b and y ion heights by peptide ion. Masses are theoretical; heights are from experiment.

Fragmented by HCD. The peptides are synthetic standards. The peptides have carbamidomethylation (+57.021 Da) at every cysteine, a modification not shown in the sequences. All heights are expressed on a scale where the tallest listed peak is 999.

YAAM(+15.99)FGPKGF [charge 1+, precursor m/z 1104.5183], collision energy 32
'939.439': 73 b9
'870.418': 104 y8
'799.381': 118 y7
'657.270': 65 b6
'652.345': 643 y6
'600.249': 44 b5
'505.277': 999 y5
'453.180': 137 b4
'448.255': 698 y4
'351.203': 176 y3
'306.145': 257 b3
'235.108': 146 b2

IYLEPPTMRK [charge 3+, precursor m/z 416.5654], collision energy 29
'858.450': 120 y7
'729.408': 592 y6
'713.387': 10 b6
'632.355': 348 y5
'567.802': 12 y9(2+)
'535.302': 82 y4
'519.281': 13 b4
'434.254': 33 y3
'429.729': 12 y7(2+)
'365.207': 999 y6(2+)
'316.681': 126 y5(2+)
'303.214': 11 y2
'277.155': 307 b2
'147.113': 14 y1

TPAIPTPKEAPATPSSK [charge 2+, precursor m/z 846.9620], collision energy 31
'1310.695': 999 y13
'1275.694': 140 b13
'1213.642': 21 y12
'1112.595': 197 y11
'1006.557': 48 b10
'887.447': 44 y9
'796.438': 90 y16(2+)
'758.404': 88 y8
'747.912': 53 y15(2+)
'712.393': 138 y14(2+)
'687.367': 170 y7
'655.851': 337 y13(2+)
'607.325': 42 y12(2+)
'581.329': 51 b6
'556.801': 159 y11(2+)
'519.277': 42 y5
'418.230': 339 y4
'383.229': 435 b4
'270.145': 790 b3
'234.145': 45 y2
'199.108': 118 b2
'147.113': 71 y1

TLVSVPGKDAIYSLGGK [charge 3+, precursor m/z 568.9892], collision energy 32
'1205.652': 192 y12
'1108.600': 72 y11
'923.483': 105 y9
'808.456': 46 y8
'745.914': 238 y15(2+)
'737.419': 69 y7
'696.380': 136 y14(2+)
'652.864': 74 y13(2+)
'624.335': 116 y6
'603.330': 999 y12(2+)
'526.293': 50 y10(2+)
'461.272': 69 y5
'374.240': 49 y4
'314.207': 30 b3
'261.156': 60 y3
'215.139': 437 b2
'204.134': 28 y2
'147.113': 128 y1
'131.081': 19 y3(2+)

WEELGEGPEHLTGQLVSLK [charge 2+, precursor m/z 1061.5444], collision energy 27
'1862.892': 56 b17
'1806.960': 47 y17
'1775.860': 264 b16
'1676.792': 135 b15
'1564.833': 371 y15
'1563.707': 99 b14
'1507.812': 94 y14
'1435.649': 65 b13
'1378.769': 691 y13
'1321.747': 298 y12
'1277.580': 202 b11
'1164.496': 158 b10
'1095.652': 175 y10
'1027.437': 57 b9
'988.492': 60 b18(2+)
'968.505': 155 y18(2+)
'958.593': 260 y9
'931.950': 141 b17(2+)
'903.983': 555 y17(2+)
'888.434': 116 b16(2+)
'845.509': 360 y8
'839.462': 649 y16(2+)
'838.899': 111 b15(2+)
'801.341': 119 b7
'782.920': 359 y15(2+)
'782.357': 106 b14(2+)
'754.409': 119 y14(2+)
'744.461': 249 y7
'744.320': 271 b6
'689.888': 258 y13(2+)
'661.377': 57 y12(2+)
'615.277': 105 b5
'559.381': 197 y5
'558.256': 195 b4
'446.297': 267 y4
'445.172': 475 b3
'347.229': 999 y3
'316.129': 331 b2
'260.197': 232 y2
'147.113': 195 y1

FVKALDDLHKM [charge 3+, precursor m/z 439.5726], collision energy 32
'942.471': 646 y8
'871.434': 390 y7
'789.414': 135 b7
'758.350': 499 y6
'643.323': 333 y5
'585.321': 137 y10(2+)
'535.787': 492 y9(2+)
'528.296': 312 y4
'471.739': 282 y8(2+)
'446.276': 297 b4
'415.212': 999 y3
'278.153': 720 y2
'264.652': 298 y4(2+)
'247.144': 193 b2
'208.110': 103 y3(2+)
'150.058': 306 y1

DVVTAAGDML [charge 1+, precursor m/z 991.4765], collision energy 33
'557.293': 115 b6
'486.256': 129 b5
'415.219': 428 b4
'314.171': 502 b3
'263.142': 140 y2
'215.103': 999 b2

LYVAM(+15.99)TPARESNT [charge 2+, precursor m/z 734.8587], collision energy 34
'1355.626': 9 y12
'1235.609': 9 b11
'1192.563': 151 y11
'1148.577': 12 b10
'1093.494': 326 y10
'1022.457': 185 y9
'1019.534': 10 b9
'875.422': 354 y8
'774.374': 650 y7
'695.343': 13 b6
'678.317': 9 y12(2+)
'677.321': 42 y6
'606.284': 47 y5
'594.296': 9 b5
'547.251': 8 y10(2+)
'447.260': 61 b4
'438.215': 9 y8(2+)
'387.691': 18 y7(2+)
'376.223': 206 b3
'339.164': 8 y6(2+)
'277.155': 999 b2
'234.108': 23 y2
'120.066': 26 y1

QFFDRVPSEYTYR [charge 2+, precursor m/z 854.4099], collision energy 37
'1269.590': 151 b10
'1106.526': 194 b9
'1014.489': 334 y8
'915.421': 999 y7
'818.368': 74 y6
'790.381': 64 y12(2+)
'694.331': 172 b5
'602.293': 330 y4
'585.799': 469 y9(2+)
'338.182': 124 y2
'276.134': 166 b2
'175.119': 616 y1

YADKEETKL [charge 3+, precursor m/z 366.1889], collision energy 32
'862.452': 239 y7
'747.425': 426 y6
'619.330': 902 y5
'490.287': 291 y4
'467.248': 451 y8(2+)
'431.729': 475 y7(2+)
'374.216': 538 y6(2+)
'361.245': 785 y3
'260.197': 999 y2
'235.108': 145 b2
'132.102': 926 y1

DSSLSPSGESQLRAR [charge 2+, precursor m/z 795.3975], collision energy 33
'1415.676': 10 b14
'1344.639': 8 b13
'1187.613': 53 y11
'1100.581': 116 y10
'1003.528': 23 y9
'916.496': 10 y8
'860.363': 7 b9
'737.884': 999 y14(2+)
'730.432': 62 y6
'694.368': 58 y13(2+)
'650.852': 52 y12(2+)
'594.310': 115 y11(2+)
'550.794': 190 y10(2+)
'515.341': 6 y4
'490.214': 50 b5
'458.752': 9 y8(2+)
'403.182': 29 b4
'402.257': 8 y3
'290.098': 70 b3
'246.156': 45 y2
'203.066': 10 b2
'175.119': 88 y1

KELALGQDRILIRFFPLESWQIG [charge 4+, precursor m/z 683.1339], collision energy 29
'1207.173': 340 b20(2+)
'1114.134': 297 b19(2+)
'1070.618': 108 b18(2+)
'1006.096': 27 b17(2+)
'901.028': 30 b15(2+)
'847.804': 566 b21(3+)
'805.118': 288 b20(3+)
'743.091': 999 b19(3+)
'714.081': 608 b18(3+)
'671.067': 140 b17(3+)
'633.372': 28 b16(3+)
'601.021': 62 b15(3+)
'555.350': 32 b5
'442.266': 24 b4
'371.229': 26 b3
'317.182': 33 y3
'258.145': 22 b2
'189.123': 588 y2
'159.095': 982 imm W

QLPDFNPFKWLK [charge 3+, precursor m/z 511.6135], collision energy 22
'1079.604': 3 y8
'932.535': 4 y7
'818.492': 20 y6
'721.440': 5 y5
'715.341': 2 b6
'702.887': 14 y11(2+)
'693.864': 3 b11(2+)
'646.345': 999 y10(2+)
'601.298': 2 b5
'597.819': 53 y9(2+)
'574.371': 6 y4
'540.305': 77 y8(2+)
'466.771': 12 y7(2+)
'454.230': 3 b4
'446.276': 9 y3
'409.750': 27 y6(2+)
'339.203': 2 b3
'260.197': 5 y2
'242.150': 129 b2
'147.113': 14 y1